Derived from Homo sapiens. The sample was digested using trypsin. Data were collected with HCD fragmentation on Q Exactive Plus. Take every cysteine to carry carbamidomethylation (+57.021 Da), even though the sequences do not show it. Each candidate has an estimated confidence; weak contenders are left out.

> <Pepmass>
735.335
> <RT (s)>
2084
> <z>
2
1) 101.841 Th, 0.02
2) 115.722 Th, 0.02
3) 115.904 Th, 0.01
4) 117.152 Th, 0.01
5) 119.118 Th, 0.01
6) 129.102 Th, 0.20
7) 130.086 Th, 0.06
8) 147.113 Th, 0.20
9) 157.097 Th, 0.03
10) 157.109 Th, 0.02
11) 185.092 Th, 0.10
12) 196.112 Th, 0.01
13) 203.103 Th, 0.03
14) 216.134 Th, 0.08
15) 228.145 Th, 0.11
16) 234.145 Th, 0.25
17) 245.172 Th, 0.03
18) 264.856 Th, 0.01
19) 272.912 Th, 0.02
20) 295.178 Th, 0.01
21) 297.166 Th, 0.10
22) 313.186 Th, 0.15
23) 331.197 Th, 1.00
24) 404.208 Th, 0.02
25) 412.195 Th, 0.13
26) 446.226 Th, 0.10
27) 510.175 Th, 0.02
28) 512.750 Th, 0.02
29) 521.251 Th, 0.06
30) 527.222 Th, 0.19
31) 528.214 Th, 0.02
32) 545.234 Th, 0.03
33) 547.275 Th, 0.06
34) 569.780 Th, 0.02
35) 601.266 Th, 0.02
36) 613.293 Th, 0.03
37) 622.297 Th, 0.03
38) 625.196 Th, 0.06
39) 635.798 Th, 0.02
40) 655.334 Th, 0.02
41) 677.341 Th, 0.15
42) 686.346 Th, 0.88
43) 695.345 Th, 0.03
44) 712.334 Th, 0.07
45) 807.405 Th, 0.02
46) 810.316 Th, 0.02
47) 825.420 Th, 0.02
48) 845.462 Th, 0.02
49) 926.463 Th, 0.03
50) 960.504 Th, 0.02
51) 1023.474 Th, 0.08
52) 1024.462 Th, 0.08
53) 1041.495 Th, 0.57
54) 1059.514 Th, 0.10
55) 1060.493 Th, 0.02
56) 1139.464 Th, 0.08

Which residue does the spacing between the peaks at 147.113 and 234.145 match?
Gap of 87.032 observed, consistent with residue mass 87.032 for serine (S).

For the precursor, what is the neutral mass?
Multiplying (m/z − 1.00728) by 2 gives a neutral mass of 1468.655 Da.

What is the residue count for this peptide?
Number of residues: 13.

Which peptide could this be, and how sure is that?
RAS[Phospho]DDGKLTDPSK
Confidence in the match: very strong

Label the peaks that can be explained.
y(1)-H2O+ (129.102), y(1)-NH3+ (130.086), y(1)+ (147.113), int PS-CO (157.097), int PS (185.092), y(2)-H2O+ (216.134), b(2)+ (228.145), y(2)+ (234.145), b(3)-H3PO4+ (297.166), y(3)-H2O+ (313.186), y(3)+ (331.197), b(4)-H3PO4+ (412.195), y(4)+ (446.226), b(4)+ (510.175), b(10)-H3PO4++ (521.251), b(5)-H3PO4+ (527.222), y(5)+ (547.275), b(11)-H3PO4++ (569.780), b(12)-H3PO4++ (613.293), b(5)+ (625.196), precursor-H3PO4++ (686.346), b(7)-H3PO4+ (712.334), b(7)+ (810.316), b(8)-H3PO4+ (825.420), y(8)+ (845.462), b(9)-H3PO4+ (926.463), y(9)+ (960.504), b(9)+ (1024.462), b(10)-H3PO4+ (1041.495), b(10)+ (1139.464)

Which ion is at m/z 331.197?
m/z: 331.197 | Ion: y(3)+ | Description: the last 3 residues (PSK), charge 1+